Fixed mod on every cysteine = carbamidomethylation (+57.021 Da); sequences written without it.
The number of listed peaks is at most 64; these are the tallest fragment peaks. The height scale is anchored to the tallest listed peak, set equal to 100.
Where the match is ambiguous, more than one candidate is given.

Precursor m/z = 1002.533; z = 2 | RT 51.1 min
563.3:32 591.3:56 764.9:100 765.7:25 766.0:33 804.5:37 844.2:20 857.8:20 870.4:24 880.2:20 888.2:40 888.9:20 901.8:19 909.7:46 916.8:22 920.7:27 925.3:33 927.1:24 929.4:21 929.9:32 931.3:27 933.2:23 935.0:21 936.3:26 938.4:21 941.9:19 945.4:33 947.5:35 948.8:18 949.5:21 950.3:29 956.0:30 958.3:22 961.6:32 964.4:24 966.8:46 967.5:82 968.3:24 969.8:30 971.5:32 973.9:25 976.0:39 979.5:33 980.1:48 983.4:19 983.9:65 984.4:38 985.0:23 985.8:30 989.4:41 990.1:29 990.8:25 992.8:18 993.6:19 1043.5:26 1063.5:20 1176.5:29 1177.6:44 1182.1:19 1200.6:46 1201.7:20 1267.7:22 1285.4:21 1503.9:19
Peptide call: RGDYVPGLKVDGMDALAVK
Chance of being right: 0.90
Alternative assignments: none in contention
Mods: none
Formula: C88H146N24O27S
Monoisotopic mass: 2003.0510 Da
Cleavages seen: 4 of 18
Order not shown by the fragments: R1-V5, P6-D11, G12-D14, A15-A17, V18-K19
Labelled peaks:
mz,ion
804.5,y8
591.3,b5
1200.6,b11
1503.9,b14
880.2,b17^2
993.6,parent-H2O^2
1201.7,b11 M+1

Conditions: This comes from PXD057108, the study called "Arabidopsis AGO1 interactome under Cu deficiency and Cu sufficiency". The biological material was derived from Arabidopsis thaliana. Recorded for this sample: strain: Col-0; material: seedlings; time: 12 days growth; extract: Strep-Tactin affinity purification of TST-AGO1 complexes. The peptides result from digestion with trypsin. Instrument: Orbitrap Fusion; fragmentation: CID. MS2 resolution: low (0.5 m/z tolerance).